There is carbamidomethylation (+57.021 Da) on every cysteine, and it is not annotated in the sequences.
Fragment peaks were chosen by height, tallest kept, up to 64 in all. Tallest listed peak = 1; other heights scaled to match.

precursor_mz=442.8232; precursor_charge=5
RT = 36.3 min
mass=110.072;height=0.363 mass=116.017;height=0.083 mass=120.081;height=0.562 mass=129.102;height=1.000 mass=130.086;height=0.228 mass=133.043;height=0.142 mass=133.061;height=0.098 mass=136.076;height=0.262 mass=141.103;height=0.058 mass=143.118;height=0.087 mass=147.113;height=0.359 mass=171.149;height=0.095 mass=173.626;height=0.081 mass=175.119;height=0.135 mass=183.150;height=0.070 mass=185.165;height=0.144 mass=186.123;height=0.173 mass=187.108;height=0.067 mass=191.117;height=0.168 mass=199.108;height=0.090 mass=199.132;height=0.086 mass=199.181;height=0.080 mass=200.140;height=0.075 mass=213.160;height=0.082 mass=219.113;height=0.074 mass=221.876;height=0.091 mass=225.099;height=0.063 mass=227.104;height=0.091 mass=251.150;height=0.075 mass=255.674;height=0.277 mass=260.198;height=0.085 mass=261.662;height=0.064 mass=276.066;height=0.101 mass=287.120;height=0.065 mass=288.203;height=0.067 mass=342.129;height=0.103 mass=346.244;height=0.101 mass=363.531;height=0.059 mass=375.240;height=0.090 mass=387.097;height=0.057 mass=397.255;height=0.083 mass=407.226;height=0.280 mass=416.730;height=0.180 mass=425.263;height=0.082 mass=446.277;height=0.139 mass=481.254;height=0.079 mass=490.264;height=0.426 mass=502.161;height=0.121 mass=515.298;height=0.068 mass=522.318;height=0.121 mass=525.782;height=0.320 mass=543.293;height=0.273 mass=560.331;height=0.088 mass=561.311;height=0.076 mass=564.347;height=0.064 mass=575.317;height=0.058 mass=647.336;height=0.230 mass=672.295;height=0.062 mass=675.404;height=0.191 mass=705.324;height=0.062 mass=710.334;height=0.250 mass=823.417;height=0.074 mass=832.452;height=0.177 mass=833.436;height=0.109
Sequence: KVFANPEDCVAFGKGEN[+0.9840]AKK [0.90]
PTMs: deamidation on N17
Molecular formula: C97H152N26O31S
Explained intensity: 48%
Bonds covered: 9 of 19
Source protein: Microsomal glutathione S-transferase 1 (MGST1, P10620)
Residues: 42-61
Order taken from the database: K1-F3, N5-C9, G13-K14, G15-N17, A18-K19
Assignments: 120.08 imm. F, 129.10 y1-H2O, 130.09 y1-NH3, 133.04 imm. C(cam), 147.11 y1, 173.63 y3++, 342.13 int PED, 346.24 y3, 375.24 b3, 416.73 y8++, 446.28 b4, 481.25 y9-H2O++, 490.26 y9++, 502.16 int PEDC, 525.78 y10++, 543.29 b5-NH3, 575.32 y11++, 647.34 y6, 832.45 y8

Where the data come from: Sample species: Homo sapiens. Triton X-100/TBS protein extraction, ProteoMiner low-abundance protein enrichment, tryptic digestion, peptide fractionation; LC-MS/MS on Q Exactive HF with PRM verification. Recorded for this sample: material: liver tissue; method: LC-MS/MS, Q Exactive HF. Proteins were digested with trypsin. Ions fragmented via HCD.